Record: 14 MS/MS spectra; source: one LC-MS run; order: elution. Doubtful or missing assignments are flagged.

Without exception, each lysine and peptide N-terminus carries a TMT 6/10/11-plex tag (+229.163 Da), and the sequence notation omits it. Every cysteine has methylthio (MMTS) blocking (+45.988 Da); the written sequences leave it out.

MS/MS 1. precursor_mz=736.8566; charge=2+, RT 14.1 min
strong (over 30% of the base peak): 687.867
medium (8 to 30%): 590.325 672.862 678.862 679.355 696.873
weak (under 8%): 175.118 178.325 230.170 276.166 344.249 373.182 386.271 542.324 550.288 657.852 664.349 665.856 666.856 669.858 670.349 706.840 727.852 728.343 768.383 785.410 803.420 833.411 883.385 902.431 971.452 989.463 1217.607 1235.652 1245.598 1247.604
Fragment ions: y1+ 175.118; cleaved tag 230.170; y2+ 276.166; y3-NH3+ 373.182; b1+ 386.271; b3-H3PO4+ 542.324; b8-H3PO4++ 550.288; y5+ 590.325; prec-H3PO4++ 687.867; prec-H2O++ 727.852; prec-NH3++ 728.343; b5-H3PO4+ 785.410; y7+ 833.411; b5+ 883.385; y8-H3PO4+ 902.431; y9-H3PO4+ 989.463
Top hit: RSS[+79.9663]QDSLNTR
Chance of being right: 0.85
Other candidates: RS[+79.9663]SQDSLNTR [0.15]
Precursor mass error: +0.2 ppm
Share of listed intensity explained: 57%
Protein's organism: Mus musculus
Order not shown by the fragments: S2-S3, Q4-D5, S6-N8

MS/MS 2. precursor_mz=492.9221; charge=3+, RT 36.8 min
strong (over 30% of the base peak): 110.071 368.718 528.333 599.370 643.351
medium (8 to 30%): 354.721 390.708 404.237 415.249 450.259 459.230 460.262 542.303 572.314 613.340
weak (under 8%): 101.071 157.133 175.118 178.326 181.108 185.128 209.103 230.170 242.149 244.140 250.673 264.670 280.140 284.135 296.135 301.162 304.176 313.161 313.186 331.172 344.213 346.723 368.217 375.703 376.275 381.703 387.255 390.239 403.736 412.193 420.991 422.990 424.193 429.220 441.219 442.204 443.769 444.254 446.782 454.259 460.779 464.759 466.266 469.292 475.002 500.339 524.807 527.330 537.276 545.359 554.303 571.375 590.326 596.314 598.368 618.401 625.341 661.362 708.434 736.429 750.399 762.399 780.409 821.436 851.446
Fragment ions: immonium Q 101.071; immonium H 110.071; int(AL-CO) 157.133; y1+ 175.118; int(AH-CO) 181.108; int(AL) 185.128; int(AH) 209.103; cleaved tag 230.170; int(LQ) 242.149; y2-H3PO4+ 244.140; int(AHA) 280.140; int(ALQ) 313.186; y3-H3PO4+ 331.172; b1+ 344.213; b5++ 368.718; a2+ 387.255; y7-H3PO4++ 390.708; b6++ 404.237; b2+ 415.249; y4-H3PO4+ 459.230; prec-H3PO4+++ 460.262; b7++ 460.779; a3+ 500.339; b8++ 524.807; b3+ 528.333; a4+ 571.375; y5-H3PO4+ 572.314; b4+ 599.370; y6-H3PO4+ 643.351; a5+ 708.434; b5+ 736.429; y7-H3PO4+ 780.409; y8-H3PO4+ 851.446
Top hit: NALAHALQSS[+79.9663]R
Chance of being right: 0.75
Other candidates: NALAHALQS[+79.9663]SR [0.20]

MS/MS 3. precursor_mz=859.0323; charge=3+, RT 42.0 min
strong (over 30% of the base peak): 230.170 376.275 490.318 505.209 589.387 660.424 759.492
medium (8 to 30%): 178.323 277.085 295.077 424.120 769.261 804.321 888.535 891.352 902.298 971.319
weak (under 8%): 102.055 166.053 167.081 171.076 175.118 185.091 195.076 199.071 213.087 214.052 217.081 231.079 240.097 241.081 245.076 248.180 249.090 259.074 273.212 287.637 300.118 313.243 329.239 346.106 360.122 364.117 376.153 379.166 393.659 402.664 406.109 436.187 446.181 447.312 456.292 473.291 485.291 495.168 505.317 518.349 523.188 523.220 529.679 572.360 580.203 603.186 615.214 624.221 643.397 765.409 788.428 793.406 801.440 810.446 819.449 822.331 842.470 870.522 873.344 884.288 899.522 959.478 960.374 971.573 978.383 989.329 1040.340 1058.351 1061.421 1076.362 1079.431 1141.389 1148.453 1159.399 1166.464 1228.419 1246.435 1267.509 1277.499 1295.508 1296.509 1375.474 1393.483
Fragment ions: immonium E 102.055; int(PS-H2O) 167.081; int(PS) 185.091; int(SE-H2O) 199.071; int(SE) 217.081; cleaved tag 230.170; int(EM[+15.9949]-CO) 249.090; int(EM[+15.9949]-H2O) 259.074; int(EM[+15.9949]) 277.085; int(M[+15.9949]M[+15.9949]) 295.077; int(PSD) 300.118; int(SEM[+15.9949]-H2O) 346.106; int(SEM[+15.9949]) 364.117; int(M[+15.9949]EV) 376.153; y1+ 376.275; b1+ 379.166; int(EM[+15.9949]M[+15.9949]-H2O) 406.109; int(EM[+15.9949]M[+15.9949]) 424.120; b2+ 436.187; y2-NH3+ 473.291; y2+ 490.318; b3-H3PO4+ 505.209; int(M[+15.9949]M[+15.9949]EV) 523.188; y3-NH3+ 572.360; y3+ 589.387; b3+ 603.186; y4-NH3+ 643.397; y4+ 660.424; y5+ 759.492; b5-H2O+ 769.261; b6-H3PO4+ 804.321; y6-H2O+ 870.522; b6-H2O+ 884.288; y6+ 888.535; b7-H3PO4+ 891.352; b6+ 902.298; b7-H2O+ 971.319; y7-CH4SO+ 971.573; b8-H3PO4+ 978.383; b7+ 989.329; b8-H2O+ 1058.351; b8+ 1076.362; b9-H3PO4+ 1079.431; b9-H2O+ 1159.399; b10-H3PO4+ 1166.464; b10-H2O+ 1246.435; b11-H3PO4+ 1295.508; b11-H3PO4+ isotope 1296.509; b11-H2O+ 1375.474; b11+ 1393.483
Top hit: CGS[+79.9663]PSDSSTSEM[+15.9949]M[+15.9949]EVAVNK
Chance of being right: 0.99
Other candidates: none close
Precursor mass error: -0.5 ppm
Share of listed intensity explained: 75%
Protein's organism: Mus musculus
Order not shown by the fragments: P4-D6, T9-E11

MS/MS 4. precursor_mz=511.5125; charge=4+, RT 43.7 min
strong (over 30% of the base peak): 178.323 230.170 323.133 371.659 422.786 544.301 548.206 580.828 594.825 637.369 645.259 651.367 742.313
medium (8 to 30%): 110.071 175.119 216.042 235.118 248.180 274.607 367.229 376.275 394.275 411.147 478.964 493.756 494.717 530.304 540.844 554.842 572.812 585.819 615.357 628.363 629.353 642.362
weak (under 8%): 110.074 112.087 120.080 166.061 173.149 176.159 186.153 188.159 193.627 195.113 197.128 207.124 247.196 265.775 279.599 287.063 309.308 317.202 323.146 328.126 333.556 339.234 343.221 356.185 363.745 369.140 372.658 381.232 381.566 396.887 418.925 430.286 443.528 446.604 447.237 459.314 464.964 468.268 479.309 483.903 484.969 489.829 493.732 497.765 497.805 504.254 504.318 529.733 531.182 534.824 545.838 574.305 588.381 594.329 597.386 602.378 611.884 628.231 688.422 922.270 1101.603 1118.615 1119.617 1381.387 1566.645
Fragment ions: immonium H 110.071; immonium R-NH3 112.087; y1+ 175.119; int(PP) 195.113; int(PH-CO) 207.124; immonium Y(ph) 216.042; cleaved tag 230.170; int(PH) 235.118; y4++ 274.607; int(HC) 287.063; b1+ 317.202; y5++ 323.133; y6++ 371.659; b3++ 394.275; y3+ 411.147; b4++ 422.786; b2+ 430.286; y4-NH3+ 531.182; b5++ 544.301; y4+ 548.206; b6-H2O++ 585.819; b6++ 594.825; y5-NH3+ 628.231; b7-H2O++ 642.362; y5+ 645.259; b7++ 651.367; y6+ 742.313
Top hit: SIKGY[+79.9663]TLPPHCSR
Chance of being right: 0.85
Other candidates: SIKGYT[+79.9663]LPPHCSR [0.10]
Precursor mass error: -1.9 ppm
Share of listed intensity explained: 57%
Protein's organism: Mus musculus
Order not shown by the fragments: C11-S12

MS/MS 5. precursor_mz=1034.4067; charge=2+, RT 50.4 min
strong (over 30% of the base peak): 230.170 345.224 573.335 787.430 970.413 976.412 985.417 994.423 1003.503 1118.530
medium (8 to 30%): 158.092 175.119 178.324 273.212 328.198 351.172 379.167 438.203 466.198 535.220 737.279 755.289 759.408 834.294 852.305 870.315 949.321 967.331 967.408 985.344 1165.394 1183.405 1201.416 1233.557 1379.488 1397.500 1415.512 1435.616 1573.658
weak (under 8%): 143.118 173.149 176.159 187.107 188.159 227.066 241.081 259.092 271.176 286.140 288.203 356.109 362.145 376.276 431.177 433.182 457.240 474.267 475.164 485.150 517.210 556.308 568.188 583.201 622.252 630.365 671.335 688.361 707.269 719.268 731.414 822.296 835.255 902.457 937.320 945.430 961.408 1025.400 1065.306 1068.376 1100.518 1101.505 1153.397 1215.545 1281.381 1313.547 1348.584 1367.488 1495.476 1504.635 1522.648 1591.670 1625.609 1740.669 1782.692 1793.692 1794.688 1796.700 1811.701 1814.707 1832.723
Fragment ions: y1-NH3+ 158.092; y1+ 175.119; cleaved tag 230.170; y2-NH3+ 271.176; int(VEG) 286.140; y2+ 288.203; y3-NH3+ 328.198; y3+ 345.224; a1+ 351.172; b1+ 379.167; int(DTDV) 431.177; a2+ 438.203; y4-NH3+ 457.240; b2+ 466.198; y4+ 474.267; b3-H3PO4+ 535.220; y5-NH3+ 556.308; y5+ 573.335; b4-H3PO4+ 622.252; y6-NH3+ 671.335; y6+ 688.361; b5-H3PO4+ 737.279; y7+ 787.430; b5+ 835.255; b6-H3PO4+ 852.305; y8+ 902.457; b7-H3PO4+ 967.331; prec-H3PO4++ 985.417; y9+ 1003.503; prec-H2O++ 1025.400; b7+ 1065.306; b8-H3PO4+ 1068.376; y10-H2O+ 1100.518; y10-NH3+ 1101.505; y10+ 1118.530; b9-H3PO4+ 1183.405; y11-H2O+ 1215.545; y11+ 1233.557; b9+ 1281.381; y12+ 1348.584; b11-H3PO4+ 1397.500; y13+ 1435.616; b11+ 1495.476; y14-H3PO4+ 1504.635; y15-H3PO4+ 1591.670; b13-H3PO4+ 1625.609
Top hit: CSS[+79.9663]SDDDTDVDVEGLR
Chance of being right: 0.95
Other candidates: none close
Precursor mass error: -1.2 ppm
Share of listed intensity explained: 61%
Protein's organism: Mus musculus
Order not shown by the fragments: none

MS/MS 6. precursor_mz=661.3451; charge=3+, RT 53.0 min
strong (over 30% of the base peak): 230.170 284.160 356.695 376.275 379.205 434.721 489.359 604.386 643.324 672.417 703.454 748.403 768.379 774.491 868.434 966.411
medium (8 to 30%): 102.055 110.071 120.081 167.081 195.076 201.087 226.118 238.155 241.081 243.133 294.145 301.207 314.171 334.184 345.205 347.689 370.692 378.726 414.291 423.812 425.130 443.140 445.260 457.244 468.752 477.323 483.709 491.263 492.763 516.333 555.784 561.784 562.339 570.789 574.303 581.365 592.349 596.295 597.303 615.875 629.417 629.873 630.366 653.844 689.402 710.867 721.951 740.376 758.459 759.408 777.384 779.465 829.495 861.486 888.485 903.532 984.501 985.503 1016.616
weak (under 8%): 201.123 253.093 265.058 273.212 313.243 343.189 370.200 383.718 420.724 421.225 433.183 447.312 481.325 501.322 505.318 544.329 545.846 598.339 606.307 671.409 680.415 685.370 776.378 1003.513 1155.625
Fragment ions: immonium E 102.055; cleaved tag 230.170; int(LEA) 314.171; y1+ 376.275; b2+ 445.260; y2+ 489.359; b3+ 574.303; y3+ 604.386; b4-H3PO4+ 643.324; y4+ 703.454; b5-H3PO4+ 740.376; y5+ 774.491; b6-H3PO4+ 868.434; y6+ 903.532; b6+ 966.411; y7+ 1016.616
Top hit: SQES[+79.9663]PQLEAVDLK
Chance of being right: 0.99
Other candidates: none close
Precursor mass error: -2.0 ppm
Share of listed intensity explained: 34%
Protein's organism: Mus musculus
Order not shown by the fragments: S1-Q2, S4-Q6

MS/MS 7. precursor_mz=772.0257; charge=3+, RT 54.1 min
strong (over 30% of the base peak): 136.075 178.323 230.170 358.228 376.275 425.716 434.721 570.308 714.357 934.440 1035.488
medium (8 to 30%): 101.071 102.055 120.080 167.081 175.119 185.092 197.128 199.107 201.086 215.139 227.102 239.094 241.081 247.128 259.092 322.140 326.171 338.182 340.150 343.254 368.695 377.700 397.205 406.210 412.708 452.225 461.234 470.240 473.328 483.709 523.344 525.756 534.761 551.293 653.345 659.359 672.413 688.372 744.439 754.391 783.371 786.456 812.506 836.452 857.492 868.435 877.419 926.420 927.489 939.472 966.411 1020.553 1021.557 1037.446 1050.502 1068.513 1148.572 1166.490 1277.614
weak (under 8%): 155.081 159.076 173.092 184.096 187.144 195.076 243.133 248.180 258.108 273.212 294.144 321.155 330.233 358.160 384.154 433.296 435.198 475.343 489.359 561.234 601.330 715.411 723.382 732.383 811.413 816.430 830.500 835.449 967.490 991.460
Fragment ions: immonium Q 101.071; immonium E 102.055; immonium Y 136.075; y1+ 175.119; cleaved tag 230.170; int(GAE) 258.108; y2-NH3+ 321.155; int(TGY) 322.140; a1+ 330.233; y2+ 338.182; b1+ 358.228; int(GYY) 384.154; y3-NH3+ 435.198; y3+ 452.225; y4+ 551.293; b3+ 570.308; b4-H3PO4+ 653.345; y5+ 714.357; b5-H3PO4+ 754.391; b6-H3PO4+ 811.413; b7-H3PO4+ 868.435; y6+ 877.419; y7+ 934.440; b8-H3PO4+ 939.472; b7+ 966.411; y8+ 1035.488; b8+ 1037.446; b9-H3PO4+ 1068.513; y9+ 1148.572; b9+ 1166.490; y10+ 1277.614
Top hit: QPDT[+79.9663]TGGAEITGYYVNYR
Chance of being right: 0.80
Other candidates: QPDTT[+79.9663]GGAEITGYYVNYR [0.15]
Protein's organism: Mus musculus

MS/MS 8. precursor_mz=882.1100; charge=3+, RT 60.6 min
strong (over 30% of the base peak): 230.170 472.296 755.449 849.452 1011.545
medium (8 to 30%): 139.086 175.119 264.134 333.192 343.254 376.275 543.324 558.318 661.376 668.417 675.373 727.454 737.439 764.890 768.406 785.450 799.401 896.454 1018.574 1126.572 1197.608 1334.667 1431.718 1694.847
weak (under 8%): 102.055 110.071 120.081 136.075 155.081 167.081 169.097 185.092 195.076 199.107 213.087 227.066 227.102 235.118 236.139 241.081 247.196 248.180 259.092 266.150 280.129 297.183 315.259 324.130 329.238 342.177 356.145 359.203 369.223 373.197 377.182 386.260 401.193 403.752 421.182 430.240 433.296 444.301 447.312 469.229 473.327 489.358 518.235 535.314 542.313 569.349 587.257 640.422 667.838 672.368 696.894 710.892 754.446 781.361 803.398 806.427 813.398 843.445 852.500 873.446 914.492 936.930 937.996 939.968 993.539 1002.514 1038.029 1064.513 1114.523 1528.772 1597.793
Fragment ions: immonium E 102.055; immonium H 110.071; int(SP-H2O) 167.081; int(AP) 169.097; y1+ 175.119; int(SP) 185.092; int(EP-CO) 199.107; int(DP) 213.087; int(EP) 227.102; cleaved tag 230.170; int(PH) 235.118; a1+ 315.259; int(HAD) 324.130; y3-NH3+ 342.177; b1+ 343.254; y3+ 359.203; int(PHAD) 421.182; y4+ 430.240; a2+ 444.301; int(PELE) 469.229; b2+ 472.296; int(PPHAD) 518.235; y5+ 543.324; b3+ 569.349; a4+ 640.422; y12++ 667.838; b4+ 668.417; y6+ 672.368; b11-H3PO4++ 675.373; b12-H3PO4++ 710.892; a5+ 727.454; b5-H2O+ 737.439; b5+ 755.449; y14++ 764.890; b13-H3PO4++ 768.406; y7+ 785.450; y15-H3PO4++ 799.401; prec-H3PO4+++ 849.452; b6+ 852.500; y17-H3PO4++ 896.454; y8+ 914.492; y17-NH3++ 936.930; b16-H3PO4++ 937.996; y18-H3PO4++ 939.968; y9-H2O+ 993.539; b17-H3PO4++ 1002.514; y9+ 1011.545; b8-H3PO4+ 1018.574; y20-H3PO4++ 1038.029; y10+ 1126.572; y11+ 1197.608; y12+ 1334.667; y13+ 1431.718; y14+ 1528.772; y15-H3PO4+ 1597.793; y16-H3PO4+ 1694.847
Top hit: LEPVSPPS[+79.9663]PPHADPELELAPSR
Chance of being right: 0.99
Other candidates: none close
Precursor mass error: -2.5 ppm
Share of listed intensity explained: 77%
Protein's organism: Mus musculus
Order not shown by the fragments: P7-S8, P20-S21

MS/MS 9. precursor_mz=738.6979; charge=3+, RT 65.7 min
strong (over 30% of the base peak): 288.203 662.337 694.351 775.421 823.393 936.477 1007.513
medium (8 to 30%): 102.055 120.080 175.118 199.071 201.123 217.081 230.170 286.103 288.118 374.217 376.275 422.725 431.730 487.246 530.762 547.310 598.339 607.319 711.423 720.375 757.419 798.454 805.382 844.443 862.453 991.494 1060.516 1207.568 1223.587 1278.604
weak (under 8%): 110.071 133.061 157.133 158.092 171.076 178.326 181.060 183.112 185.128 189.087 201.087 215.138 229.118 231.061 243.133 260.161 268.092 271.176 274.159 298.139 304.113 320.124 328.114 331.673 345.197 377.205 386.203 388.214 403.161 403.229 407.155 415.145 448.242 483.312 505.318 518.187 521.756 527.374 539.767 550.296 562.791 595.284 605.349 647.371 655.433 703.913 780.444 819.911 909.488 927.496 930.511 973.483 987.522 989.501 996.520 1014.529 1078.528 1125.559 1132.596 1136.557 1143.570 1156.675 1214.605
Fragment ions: immonium E 102.055; immonium F 120.080; int(AI-CO) 157.133; y1-NH3+ 158.092; y1+ 175.118; int(IS-H2O) 183.112; int(AI) 185.128; int(SE-CO) 189.087; int(SE-H2O) 199.071; int(EA) 201.087; int(IS) 201.123; int(IE-CO) 215.138; int(SE) 217.081; int(DI) 229.118; cleaved tag 230.170; int(IE) 243.133; y2-NH3+ 271.176; int(SES-H2O) 286.103; int(SEA) 288.118; y2+ 288.203; int(SES) 304.113; int(GFD) 320.124; b1+ 377.205; y3-NH3+ 386.203; y3+ 403.229; int(SGFD) 407.155; b2+ 448.242; b3-CH4SO+ 483.312; b3+ 547.310; y4+ 550.296; b4-CH4SO+ 598.339; y5+ 607.319; b4+ 662.337; y6+ 694.351; b5-CH4SO+ 711.423; b5+ 775.421; b6-CH4SO+ 798.454; y7-H2O+ 805.382; y7+ 823.393; b6-H2O+ 844.443; b6+ 862.453; b7-CH4SO+ 927.496; y8+ 936.477; b7-H2O+ 973.483; y9-H2O+ 989.501; b7+ 991.494; y9+ 1007.513; b8-CH4SO+ 1014.529; b8-H2O+ 1060.516; b8+ 1078.528; y10+ 1136.557; b9-CH4SO+ 1143.570; b9+ 1207.568; b10-CH4SO+ 1214.605; y11+ 1223.587; b10+ 1278.604
Top hit: M[+15.9949]AVDISESEAIESGFDIR
Chance of being right: 0.99
Other candidates: none close
Precursor mass error: -0.3 ppm
Share of listed intensity explained: 78%
Protein's organism: Mus musculus
Order not shown by the fragments: none

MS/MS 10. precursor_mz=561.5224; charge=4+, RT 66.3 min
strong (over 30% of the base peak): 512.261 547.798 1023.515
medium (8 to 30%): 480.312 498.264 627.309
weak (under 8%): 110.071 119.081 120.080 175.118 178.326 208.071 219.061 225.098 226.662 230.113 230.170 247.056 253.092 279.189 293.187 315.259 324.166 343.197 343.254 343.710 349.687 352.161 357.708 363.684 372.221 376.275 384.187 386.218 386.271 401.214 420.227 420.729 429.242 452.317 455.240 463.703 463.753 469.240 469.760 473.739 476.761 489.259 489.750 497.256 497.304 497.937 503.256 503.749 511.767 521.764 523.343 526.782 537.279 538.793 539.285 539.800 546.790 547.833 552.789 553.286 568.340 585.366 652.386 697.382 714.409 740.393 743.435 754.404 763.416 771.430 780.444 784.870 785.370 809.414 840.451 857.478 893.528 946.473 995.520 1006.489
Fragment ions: immonium H 110.071; immonium F 120.080; y1+ 175.118; cleaved tag 230.170; a1+ 315.259; b1+ 343.254; b4++ 363.684; y3-NH3+ 384.187; y3+ 401.214; b5++ 420.227; a2+ 452.317; b6++ 469.760; y8-H3PO4++ 473.739; b2+ 480.312; b7++ 526.782; y5+ 627.309; y6+ 740.393; y13-H3PO4++ 784.870; y13-H3PO4++ isotope 785.370; y7-H3PO4+ 809.414; y8-H3PO4+ 946.473
Top hit: LHPCLVNFHS[+79.9663]LPEPER
Chance of being right: 0.85
Other candidates: none close
Precursor mass error: -1.2 ppm
Share of listed intensity explained: 15%
Protein's organism: Mus musculus
Order not shown by the fragments: P3-C4, F8-S10, P12-E13, P14-E15

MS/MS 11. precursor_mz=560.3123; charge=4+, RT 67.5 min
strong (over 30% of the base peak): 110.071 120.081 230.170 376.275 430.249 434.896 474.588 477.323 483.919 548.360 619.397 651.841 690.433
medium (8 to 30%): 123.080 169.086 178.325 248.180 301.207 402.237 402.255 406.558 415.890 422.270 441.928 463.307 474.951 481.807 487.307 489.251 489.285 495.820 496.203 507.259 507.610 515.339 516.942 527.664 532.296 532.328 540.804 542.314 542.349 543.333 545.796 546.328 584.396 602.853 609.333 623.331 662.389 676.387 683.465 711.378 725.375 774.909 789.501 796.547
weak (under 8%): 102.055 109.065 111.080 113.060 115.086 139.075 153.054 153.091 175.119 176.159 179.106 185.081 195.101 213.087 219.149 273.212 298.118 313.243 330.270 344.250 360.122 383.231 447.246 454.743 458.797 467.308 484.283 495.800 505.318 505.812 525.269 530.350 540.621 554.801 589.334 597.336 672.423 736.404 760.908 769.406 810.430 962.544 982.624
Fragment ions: immonium E 102.055; immonium H 110.071; immonium F 120.081; cleaved tag 230.170; y1+ 376.275; b8+++ 415.890; b9+++ 434.896; b5++ 454.743; y2+ 477.323; b10+++ 483.919; b6-H2O++ 489.251; b7-H3PO4++ 505.812; b11+++ 516.942; y3-H2O+ 530.350; b12+++ 540.621; b7-H2O++ 545.796; y3+ 548.360; b7++ 554.801; b9-H3PO4++ 602.853; y4+ 619.397; b8++ 623.331; b9++ 651.841; y5-H2O+ 672.423; b10-H3PO4++ 676.387; y5+ 690.433; b10++ 725.375; b11++ 774.909; y6+ 789.501; b12++ 810.430
Top hit: LRS[+79.9663]LESLHGFVAAATK
Chance of being right: 0.60
Other candidates: LRSLES[+79.9663]LHGFVAAATK [0.25]
Protein's organism: Mus musculus

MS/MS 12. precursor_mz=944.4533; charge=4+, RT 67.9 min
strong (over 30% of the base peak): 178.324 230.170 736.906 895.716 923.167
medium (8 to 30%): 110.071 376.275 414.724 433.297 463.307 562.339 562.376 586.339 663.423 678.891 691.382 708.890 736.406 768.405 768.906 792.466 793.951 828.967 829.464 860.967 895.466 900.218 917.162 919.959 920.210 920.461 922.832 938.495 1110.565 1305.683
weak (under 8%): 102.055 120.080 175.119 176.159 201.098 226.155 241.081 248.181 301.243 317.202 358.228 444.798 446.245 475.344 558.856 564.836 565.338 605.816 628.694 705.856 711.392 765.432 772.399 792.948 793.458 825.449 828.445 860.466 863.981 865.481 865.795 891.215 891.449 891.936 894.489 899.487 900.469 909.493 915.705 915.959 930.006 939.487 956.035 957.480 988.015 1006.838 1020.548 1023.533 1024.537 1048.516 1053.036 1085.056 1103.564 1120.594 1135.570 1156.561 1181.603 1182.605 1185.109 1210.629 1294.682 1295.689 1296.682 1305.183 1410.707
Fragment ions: immonium E 102.055; immonium H 110.071; cleaved tag 230.170; b1+ 358.228; y1+ 376.275; y5++ 414.724; y2+ 433.297; y3+ 562.339; b3+ 586.339; y9-H3PO4++ 605.816; y4+ 691.382; y11-H3PO4++ 705.856; b8++ 708.890; b9++ 765.432; y5+ 828.445; b10++ 829.464; y14-H3PO4++ 891.449; b12-H3PO4++ 899.487; prec-H3PO4++++ 919.959; prec-H3PO4++++ isotope 920.210; prec-H3PO4++++ 2nd isotope 920.461; b13-H3PO4++ 956.035; y6+ 957.480; b14-H3PO4++ 1020.548; b16-H3PO4++ 1120.594; b17-H3PO4++ 1185.109; y9-H3PO4+ 1210.629; y11-H3PO4+ 1410.707
Top hit: QIDQEKSELQAS[+79.9663]LEEAEAS[+79.9663]LEHEEGK
Chance of being right: 0.99
Other candidates: none close
Precursor mass error: -1.4 ppm
Share of listed intensity explained: 30%
Protein's organism: Mus musculus
Order not shown by the fragments: I2-D3, Q4-E8, A11-L20

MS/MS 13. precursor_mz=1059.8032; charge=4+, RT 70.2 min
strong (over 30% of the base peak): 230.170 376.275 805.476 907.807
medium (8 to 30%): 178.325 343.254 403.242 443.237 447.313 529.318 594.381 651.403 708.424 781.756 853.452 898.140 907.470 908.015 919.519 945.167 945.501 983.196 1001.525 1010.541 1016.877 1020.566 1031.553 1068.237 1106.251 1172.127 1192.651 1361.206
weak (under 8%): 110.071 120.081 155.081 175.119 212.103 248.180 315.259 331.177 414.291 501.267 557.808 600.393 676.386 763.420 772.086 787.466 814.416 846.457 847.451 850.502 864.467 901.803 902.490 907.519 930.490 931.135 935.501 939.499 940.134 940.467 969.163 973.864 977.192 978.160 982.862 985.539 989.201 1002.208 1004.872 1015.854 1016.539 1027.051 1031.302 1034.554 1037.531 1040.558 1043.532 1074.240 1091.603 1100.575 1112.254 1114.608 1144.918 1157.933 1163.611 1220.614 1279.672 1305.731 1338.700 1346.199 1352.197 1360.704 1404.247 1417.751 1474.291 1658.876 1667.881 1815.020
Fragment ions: immonium H 110.071; immonium F 120.081; int(PG) 155.081; int(NP) 212.103; cleaved tag 230.170; a1+ 315.259; b1+ 343.254; y1+ 376.275; y6++ 403.242; b2+ 414.291; y2+ 447.313; b7++ 501.267; b3+ 529.318; b8++ 557.808; y3+ 594.381; y4+ 651.403; b4+ 676.386; y5+ 708.424; b5+ 763.420; y6+ 805.476; b6-H2O+ 846.457; b6+ 864.467; y7-NH3+ 902.490; b12++ 907.519; y7+ 919.519; b21+++ 940.134; b21+++ isotope 940.467; b14-H3PO4++ 985.539; b7+ 1001.525; y8+ 1020.566; y9+ 1091.603; b8+ 1114.608; y10+ 1192.651; b17++ 1220.614; y11+ 1305.731; b21-H3PO4++ 1360.704
Top hit: IADFSTHLINKDSS[+79.9663]RTDSGAYILTATNPGGFAK
Chance of being right: 0.45
Other candidates: IADFSTHLINKDS[+79.9663]SRTDSGAYILTATNPGGFAK [0.35]; IADFSTHLINKDSSRTDS[+79.9663]GAYILTATNPGGFAK [0.15]; IADFSTHLINKDSSRT[+79.9663]DSGAYILTATNPGGFAK [0.05]
Protein's organism: Mus musculus

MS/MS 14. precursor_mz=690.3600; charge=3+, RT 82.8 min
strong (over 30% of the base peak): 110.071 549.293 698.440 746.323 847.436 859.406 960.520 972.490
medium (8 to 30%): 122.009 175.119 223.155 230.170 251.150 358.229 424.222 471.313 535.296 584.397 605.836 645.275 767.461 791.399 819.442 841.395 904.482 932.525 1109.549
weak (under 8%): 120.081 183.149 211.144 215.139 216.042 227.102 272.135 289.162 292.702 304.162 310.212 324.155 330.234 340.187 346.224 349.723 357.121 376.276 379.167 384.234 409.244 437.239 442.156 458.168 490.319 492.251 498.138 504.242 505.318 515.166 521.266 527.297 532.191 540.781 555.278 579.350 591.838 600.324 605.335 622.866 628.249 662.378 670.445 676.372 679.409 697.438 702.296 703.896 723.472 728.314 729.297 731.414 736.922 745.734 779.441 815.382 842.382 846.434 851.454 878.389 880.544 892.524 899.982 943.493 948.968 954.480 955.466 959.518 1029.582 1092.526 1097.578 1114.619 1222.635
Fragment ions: immonium H 110.071; y1+ 175.119; int(IT) 215.139; immonium Y(ph) 216.042; int(LH-CO) 223.155; cleaved tag 230.170; int(LH) 251.150; y2-NH3+ 272.135; y2+ 289.162; a1+ 330.234; int(LY[+79.9663]) 357.121; b1+ 358.229; int(TLY[+79.9663]) 458.168; b2+ 471.313; y3-NH3+ 515.166; y3+ 532.191; b7-NH3++ 540.781; b7++ 549.293; y8++ 555.278; b3+ 584.397; b8++ 605.836; y4-NH3+ 628.249; y4+ 645.275; b9++ 662.378; a4+ 670.445; b4+ 698.440; b10-H2O++ 703.896; y5-H2O+ 728.314; y5-NH3+ 729.297; y5+ 746.323; a5+ 819.442; y6-H2O+ 841.395; y6-NH3+ 842.382; b5+ 847.436; y6+ 859.406; a6+ 932.525; b6-NH3+ 943.493; y7-H2O+ 954.480; y7-NH3+ 955.466; b6+ 960.520; y7+ 972.490; y8-NH3+ 1092.526; b7+ 1097.578; y8+ 1109.549; y9+ 1222.635
Top hit: QLLNCLHIITLY[+79.9663]NR
Chance of being right: 0.99
Other candidates: none close
Precursor mass error: +0.8 ppm
Share of listed intensity explained: 75%
Order not shown by the fragments: none

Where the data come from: Sampled organism(s): Mus musculus. Sample details: strain: C57BL/6J; material: quadriceps muscle; extract: TiO2 phosphopeptide enrichment (acetyl-lysine flow-through); sex: female; mixed groups: young, aged, aged + Corylin, pooled reference. Digestion protease: trypsin. Measurements were performed with Orbitrap Fusion Lumos as the instrument.